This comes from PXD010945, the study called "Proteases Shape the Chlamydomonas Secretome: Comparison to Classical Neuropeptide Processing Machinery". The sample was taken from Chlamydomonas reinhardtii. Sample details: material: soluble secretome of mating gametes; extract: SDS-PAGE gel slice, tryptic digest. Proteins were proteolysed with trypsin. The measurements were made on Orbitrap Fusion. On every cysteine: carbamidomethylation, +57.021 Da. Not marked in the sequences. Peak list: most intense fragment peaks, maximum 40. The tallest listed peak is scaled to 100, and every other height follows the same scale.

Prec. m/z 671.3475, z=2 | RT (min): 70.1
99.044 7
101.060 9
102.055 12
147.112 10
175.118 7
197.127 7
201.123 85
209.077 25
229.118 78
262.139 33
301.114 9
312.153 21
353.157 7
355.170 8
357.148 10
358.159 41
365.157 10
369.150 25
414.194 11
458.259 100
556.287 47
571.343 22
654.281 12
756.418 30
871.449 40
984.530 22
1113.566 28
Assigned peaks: 147.112 y1 +K, 262.139 y2 +D, 458.259 y4 +PV, 571.343 y5 +L, 756.418 y7 +GQ, 871.449 y8 +D, 984.530 y9 +L, 1113.566 y10 +E, 229.118 b2 +VE, 358.159 b3 +E, 201.123 a2, 197.127 internal PV, 301.114 internal DGQ, 312.153 internal PVD, 414.194 internal LDGQ, 102.055 E immonium
Sequence: VEELDGQLPVDK 0.99
Modified residues: none
Precursor mass error: -1.4 ppm
Matched intensity: 77%
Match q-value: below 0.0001
Taxon: Chlamydomonas reinhardtii
Measured neutral mass: 1340.680 Da
Order not shown by the fragments: V1-E2, G6-Q7, P9-V10